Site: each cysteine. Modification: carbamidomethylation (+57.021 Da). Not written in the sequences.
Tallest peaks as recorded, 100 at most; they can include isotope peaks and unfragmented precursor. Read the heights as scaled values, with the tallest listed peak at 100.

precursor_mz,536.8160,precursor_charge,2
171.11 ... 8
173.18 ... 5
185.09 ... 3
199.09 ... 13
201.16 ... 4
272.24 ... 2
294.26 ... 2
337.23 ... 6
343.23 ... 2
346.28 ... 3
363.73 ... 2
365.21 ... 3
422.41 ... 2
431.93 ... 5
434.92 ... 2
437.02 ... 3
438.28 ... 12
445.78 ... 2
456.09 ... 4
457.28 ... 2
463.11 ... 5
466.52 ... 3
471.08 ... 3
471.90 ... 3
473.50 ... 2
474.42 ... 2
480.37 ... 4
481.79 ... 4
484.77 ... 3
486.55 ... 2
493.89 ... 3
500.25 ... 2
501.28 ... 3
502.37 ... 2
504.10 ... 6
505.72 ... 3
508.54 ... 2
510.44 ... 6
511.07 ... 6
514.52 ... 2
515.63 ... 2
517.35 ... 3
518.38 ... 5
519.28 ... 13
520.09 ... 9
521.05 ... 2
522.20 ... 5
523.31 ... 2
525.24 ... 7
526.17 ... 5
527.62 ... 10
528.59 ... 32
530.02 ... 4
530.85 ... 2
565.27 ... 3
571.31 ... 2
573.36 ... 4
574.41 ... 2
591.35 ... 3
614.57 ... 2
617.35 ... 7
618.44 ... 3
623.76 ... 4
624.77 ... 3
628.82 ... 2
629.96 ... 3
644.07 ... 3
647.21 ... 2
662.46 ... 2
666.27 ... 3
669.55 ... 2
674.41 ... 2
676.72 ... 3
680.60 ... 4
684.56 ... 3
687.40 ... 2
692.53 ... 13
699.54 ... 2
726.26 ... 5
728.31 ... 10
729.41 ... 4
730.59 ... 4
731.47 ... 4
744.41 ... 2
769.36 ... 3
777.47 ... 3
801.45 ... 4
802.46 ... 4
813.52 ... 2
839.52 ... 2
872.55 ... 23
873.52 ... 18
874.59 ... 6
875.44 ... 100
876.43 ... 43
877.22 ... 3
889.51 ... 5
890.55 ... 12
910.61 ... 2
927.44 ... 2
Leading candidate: TVAALVEELK, 0.99
Chemical formula: C48H85N11O16
Monoisotopic mass: 1071.6176 Da
Mass error: -0.1 ppm
Matched intensity: 14%
Backbone bonds with an ion: 7 of 9
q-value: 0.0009
Observed mass: 1071.617 Da
Order not shown by the fragments: T1-V2, L9-K10
Matched peaks: 173.18: a2 | 201.16: b2 | 272.24: b3 | 343.23: b4 | 438.28: b5-H2O | 518.38: y4 | 527.62: precursor-H2O++ | 617.35: y5 | 618.44: y5 isotope | 684.56: b7 | 801.45: y7 | 813.52: b8 | 872.55: y8

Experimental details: Species of origin: Ceratopteris richardii. The peptides result from digestion with trypsin. Mass spectrometer used: Orbitrap Fusion. MS2 resolution: low (0.5 m/z tolerance).